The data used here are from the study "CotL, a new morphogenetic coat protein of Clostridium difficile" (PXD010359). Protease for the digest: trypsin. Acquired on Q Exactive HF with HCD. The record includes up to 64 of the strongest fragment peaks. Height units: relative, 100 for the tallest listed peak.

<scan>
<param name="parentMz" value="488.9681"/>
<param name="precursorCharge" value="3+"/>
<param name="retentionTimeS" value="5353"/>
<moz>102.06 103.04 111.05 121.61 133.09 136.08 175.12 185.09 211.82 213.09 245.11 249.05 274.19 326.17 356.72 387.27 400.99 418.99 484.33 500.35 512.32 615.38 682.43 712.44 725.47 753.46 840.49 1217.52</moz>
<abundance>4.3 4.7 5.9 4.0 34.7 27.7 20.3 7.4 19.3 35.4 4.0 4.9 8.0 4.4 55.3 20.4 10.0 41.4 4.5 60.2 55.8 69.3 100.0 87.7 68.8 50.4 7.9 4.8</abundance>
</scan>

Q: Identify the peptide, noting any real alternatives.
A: {"RLLELGAPDIIVR": 0.99}

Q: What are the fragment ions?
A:
ion	m/z
imm(E)	102.06
y1	175.12
int(PD-CO)	185.09
int(PD)	213.09
y2	274.19
int(PDI)	326.17
y6++	356.72
y3	387.27
y4	500.35
b4	512.32
y5	615.38
b6	682.43
y6	712.44
a7	725.47
b7	753.46
y8	840.49

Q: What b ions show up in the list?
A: b4, b6 and b7.

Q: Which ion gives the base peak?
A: That peak, m/z 682.43, is b6: the first 6 residues (RLLELG), charge 1+.

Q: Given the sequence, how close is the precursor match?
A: The expected m/z is 488.9681, making the error 0.0 ppm.